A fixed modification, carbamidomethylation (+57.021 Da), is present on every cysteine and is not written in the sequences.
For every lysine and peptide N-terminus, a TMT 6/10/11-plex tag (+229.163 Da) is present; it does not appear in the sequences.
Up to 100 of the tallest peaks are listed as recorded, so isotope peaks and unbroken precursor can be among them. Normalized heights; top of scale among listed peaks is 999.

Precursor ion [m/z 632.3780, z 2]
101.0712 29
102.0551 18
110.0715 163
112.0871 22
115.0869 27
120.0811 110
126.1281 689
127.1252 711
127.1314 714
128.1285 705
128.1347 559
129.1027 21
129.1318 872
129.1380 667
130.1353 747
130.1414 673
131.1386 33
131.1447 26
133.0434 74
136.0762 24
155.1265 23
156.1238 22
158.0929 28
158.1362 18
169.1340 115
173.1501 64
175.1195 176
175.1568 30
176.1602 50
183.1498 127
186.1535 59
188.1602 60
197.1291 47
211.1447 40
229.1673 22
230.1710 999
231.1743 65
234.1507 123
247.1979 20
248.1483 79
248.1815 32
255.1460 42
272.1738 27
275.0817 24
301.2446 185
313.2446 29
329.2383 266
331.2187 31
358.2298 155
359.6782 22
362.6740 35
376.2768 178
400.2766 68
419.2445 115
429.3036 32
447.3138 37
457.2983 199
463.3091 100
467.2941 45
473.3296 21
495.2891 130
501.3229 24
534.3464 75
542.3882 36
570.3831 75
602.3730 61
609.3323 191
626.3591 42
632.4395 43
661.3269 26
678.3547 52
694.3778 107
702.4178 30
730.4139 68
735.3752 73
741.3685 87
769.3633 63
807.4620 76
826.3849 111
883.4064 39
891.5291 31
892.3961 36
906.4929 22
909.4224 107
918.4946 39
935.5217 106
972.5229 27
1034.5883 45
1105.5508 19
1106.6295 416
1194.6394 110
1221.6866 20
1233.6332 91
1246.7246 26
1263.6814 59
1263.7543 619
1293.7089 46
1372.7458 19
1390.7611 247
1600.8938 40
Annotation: y1 at 376.2768 | y2 at 463.3091 | y3 at 534.3464 | y4 at 694.3778 | y5 at 807.4620 | y6 at 935.5217 | b1 at 329.2383 | b2 at 457.2983 | b3 at 570.3831 | b4 at 730.4139 | y6-NH3 at 918.4946 | a1 at 301.2446 | a2 at 429.3036 | a3 at 542.3882 | a4 at 702.4178 | precursor at 1263.7543 | imm. Q at 101.0712 | imm. C(cam) at 133.0434 | intact tag at 230.1710 | reporter ion at 126.1281 | reporter ion at 127.1252 | reporter ion at 127.1314 | reporter ion at 128.1285 | reporter ion at 128.1347 | reporter ion at 129.1318 | reporter ion at 129.1380 | reporter ion at 130.1353 | reporter ion at 130.1414 | reporter ion at 131.1386 | reporter ion at 131.1447 | intact tag 13C at 231.1743
Likeliest peptide: VQLCASK
How sure: 0.99
Alternatives: nothing close
Chemical formula: C49[13C]8H100N12[15N]2O15S
Theoretical neutral mass: 1262.7422 Da
Error: -0.6 ppm
Intensity explained: 69%
Taxon: Homo sapiens
Order not shown by the fragments: none

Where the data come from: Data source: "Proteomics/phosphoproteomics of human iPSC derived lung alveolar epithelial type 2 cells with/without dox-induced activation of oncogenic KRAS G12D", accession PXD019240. The sample was obtained from Homo sapiens. The protease here was trypsin. Spectra from Q Exactive HF-X. Processing: isotope clusters collapsed and converted to charge 1; other peaks left as measured.